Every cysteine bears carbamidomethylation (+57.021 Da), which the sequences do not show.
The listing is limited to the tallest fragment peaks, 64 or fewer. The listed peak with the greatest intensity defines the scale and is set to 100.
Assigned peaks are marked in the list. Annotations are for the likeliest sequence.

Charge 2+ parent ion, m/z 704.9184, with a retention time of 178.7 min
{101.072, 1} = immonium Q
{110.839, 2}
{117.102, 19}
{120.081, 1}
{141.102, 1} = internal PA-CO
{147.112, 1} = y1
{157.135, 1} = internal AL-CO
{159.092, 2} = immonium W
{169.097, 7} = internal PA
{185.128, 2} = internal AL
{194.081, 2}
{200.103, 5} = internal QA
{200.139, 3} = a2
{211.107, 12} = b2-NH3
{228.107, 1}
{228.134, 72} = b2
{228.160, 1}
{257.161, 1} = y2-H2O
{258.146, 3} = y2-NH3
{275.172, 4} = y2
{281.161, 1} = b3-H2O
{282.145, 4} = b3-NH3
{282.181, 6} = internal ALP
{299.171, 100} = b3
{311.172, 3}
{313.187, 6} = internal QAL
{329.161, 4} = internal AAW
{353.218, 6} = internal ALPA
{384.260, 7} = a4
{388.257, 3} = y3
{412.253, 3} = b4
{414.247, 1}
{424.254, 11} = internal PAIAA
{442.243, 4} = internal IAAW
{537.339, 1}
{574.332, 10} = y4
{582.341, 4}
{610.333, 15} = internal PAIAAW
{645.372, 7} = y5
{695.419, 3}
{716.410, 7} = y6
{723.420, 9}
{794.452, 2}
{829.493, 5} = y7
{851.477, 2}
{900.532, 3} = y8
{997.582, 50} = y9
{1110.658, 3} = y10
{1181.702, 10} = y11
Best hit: VQALPAIAAWIQK (prob. 99%)
Formula: C67H109N17O16
Precursor error: -1.1 ppm
Share of listed intensity explained: 88%
Source protein: Hematopoietic prostaglandin D synthase (HPGDS, H0YY59)
Position in protein: 226-238
Measured neutral mass: 1407.822 Da
Order not shown by the fragments: V1-Q2

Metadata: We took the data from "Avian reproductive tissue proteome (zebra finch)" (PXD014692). Organism of origin: Taeniopygia guttata. Experimental condition: run type: fraction series; extract: RIPA buffer protein extract, SDS-PAGE in-gel tryptic digest. The peptides result from digestion with trypsin. Instrument: Q Exactive (fragmentation by HCD).